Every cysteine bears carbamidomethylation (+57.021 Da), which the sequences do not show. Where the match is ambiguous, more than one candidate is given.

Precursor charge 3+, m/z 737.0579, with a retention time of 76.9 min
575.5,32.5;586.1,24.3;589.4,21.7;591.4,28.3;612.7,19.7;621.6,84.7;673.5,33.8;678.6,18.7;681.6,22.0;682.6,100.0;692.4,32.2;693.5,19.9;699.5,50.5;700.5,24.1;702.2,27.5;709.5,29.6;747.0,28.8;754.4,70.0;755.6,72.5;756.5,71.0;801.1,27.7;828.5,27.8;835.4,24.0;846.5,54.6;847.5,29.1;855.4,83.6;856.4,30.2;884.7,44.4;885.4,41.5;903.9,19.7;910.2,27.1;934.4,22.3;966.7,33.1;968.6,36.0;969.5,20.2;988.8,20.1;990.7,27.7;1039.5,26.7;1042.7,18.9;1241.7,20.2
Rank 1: (fo)-SQGITALFPVQALTYEAIMK
Estimated confidence: 0.40
Alternatives: S(fo)QGITALFPVQALTYEAIMK - 0.25; SQGIT(fo)ALFPVQALTYEAIMK - 0.20
Positional isomers that this scan does not fully resolve.
Protein match: RNA helicase (TCDM_07268, V5BEY7)
Measured neutral mass: 2208.152 Da
Fragment assignments, taking the likeliest candidate: 586.1 -> b11^2 | 591.4 -> y5 | 621.6 -> b12^2 | 682.6 -> y12^2 | 699.5 -> b7 | 700.5 -> b7+i | 747.0 -> y13-H2O^2 | 754.4 -> y6 | 801.1 -> b15-H2O^2 | 828.5 -> b8-H2O | 846.5 -> b8 | 847.5 -> b8+i | 855.4 -> y7 | 856.4 -> y7+i | 910.2 -> b17^2 | 966.7 -> b18^2 | 968.6 -> y8 | 969.5 -> y8+i | 1039.5 -> y9 | 1042.7 -> b10 | 1241.7 -> b12

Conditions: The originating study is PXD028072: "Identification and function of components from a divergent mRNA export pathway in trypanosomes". The sample is from Trypanosoma cruzi Dm28c. The sample: strain: Dm28c; treatment: pull-down bait TcSub2. Protease for the digest: trypsin. The mass spectrometer used for acquisition was LTQ Orbitrap XL ETD. Fragment tolerance: 0.5 m/z.